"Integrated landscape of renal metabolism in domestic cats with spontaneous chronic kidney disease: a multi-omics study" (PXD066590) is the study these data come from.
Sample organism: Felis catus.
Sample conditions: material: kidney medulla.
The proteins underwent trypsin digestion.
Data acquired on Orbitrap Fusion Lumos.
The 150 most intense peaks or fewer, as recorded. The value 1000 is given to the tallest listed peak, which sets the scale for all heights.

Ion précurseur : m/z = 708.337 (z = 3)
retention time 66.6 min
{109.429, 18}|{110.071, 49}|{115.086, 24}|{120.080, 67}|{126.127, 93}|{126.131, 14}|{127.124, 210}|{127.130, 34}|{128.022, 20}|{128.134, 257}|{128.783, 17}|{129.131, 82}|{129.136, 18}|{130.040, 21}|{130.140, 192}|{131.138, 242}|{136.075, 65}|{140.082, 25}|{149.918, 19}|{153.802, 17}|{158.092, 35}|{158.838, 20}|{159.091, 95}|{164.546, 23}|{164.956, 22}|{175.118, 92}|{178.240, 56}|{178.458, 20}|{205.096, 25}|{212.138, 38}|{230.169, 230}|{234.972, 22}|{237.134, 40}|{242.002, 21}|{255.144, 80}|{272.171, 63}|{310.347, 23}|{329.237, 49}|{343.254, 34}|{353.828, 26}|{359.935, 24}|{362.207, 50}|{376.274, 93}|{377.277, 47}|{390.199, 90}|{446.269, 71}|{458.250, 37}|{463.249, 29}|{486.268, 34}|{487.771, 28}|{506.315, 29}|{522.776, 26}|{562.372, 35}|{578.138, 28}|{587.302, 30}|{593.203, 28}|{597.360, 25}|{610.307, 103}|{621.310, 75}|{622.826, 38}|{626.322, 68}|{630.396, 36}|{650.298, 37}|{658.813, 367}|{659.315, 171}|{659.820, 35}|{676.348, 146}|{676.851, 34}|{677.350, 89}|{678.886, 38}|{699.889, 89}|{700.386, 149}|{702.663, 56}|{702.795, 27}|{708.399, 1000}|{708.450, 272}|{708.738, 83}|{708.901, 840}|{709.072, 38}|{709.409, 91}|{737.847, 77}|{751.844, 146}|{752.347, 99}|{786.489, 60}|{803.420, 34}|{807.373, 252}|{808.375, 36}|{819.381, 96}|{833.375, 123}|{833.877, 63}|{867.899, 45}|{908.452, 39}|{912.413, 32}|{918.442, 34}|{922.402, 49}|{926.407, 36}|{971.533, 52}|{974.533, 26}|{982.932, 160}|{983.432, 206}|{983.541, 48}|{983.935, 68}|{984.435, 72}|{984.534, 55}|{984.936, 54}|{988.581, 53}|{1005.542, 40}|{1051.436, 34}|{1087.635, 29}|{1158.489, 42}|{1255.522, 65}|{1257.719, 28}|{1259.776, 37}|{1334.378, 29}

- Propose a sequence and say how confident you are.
  [TMT6plex]-C[Carbamidomethyl]PRPQGFEN[Deamidated]GEYWPR - 0.99

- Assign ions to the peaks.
    658.813 b9++
  128.134 reporter ion
  807.373 y6
  131.138 reporter ion
  230.169 cleaved tag
  127.124 reporter ion
  130.140 reporter ion
  659.315 b9++ iso1
  751.844 b11++
  833.375 b12++
  752.347 b11++ iso1
  159.091 imm W
  126.127 reporter ion
  175.118 y1
  390.199 b1
  129.131 reporter ion
  255.144 y2-NH3
  621.310 y4
  626.322 b3-NH3
  120.080 imm F
  136.075 imm Y
  1255.522 y10
  833.877 b12++ iso1
  272.171 y2
  702.663 precursor-NH3+++
  362.207 a1
  922.402 y7
  908.452 b6-NH3
  458.250 y3
  650.298 b9-NH3++
  808.375 y6 iso1
  926.407 b13++
  158.092 y1-NH3
  659.820 b9++ iso2
  127.130 reporter ion
  1051.436 y8
  463.249 b6++
  205.096 int. GF
  129.136 reporter ion
  126.131 reporter ion

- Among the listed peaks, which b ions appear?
  b1, b6, b9, b11, b12 and b13.

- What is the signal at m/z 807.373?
  m/z 807.373 is labelled y6, which refers to the last 6 residues (GEYWPR), charge 1+.

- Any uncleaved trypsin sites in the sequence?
  None were missed.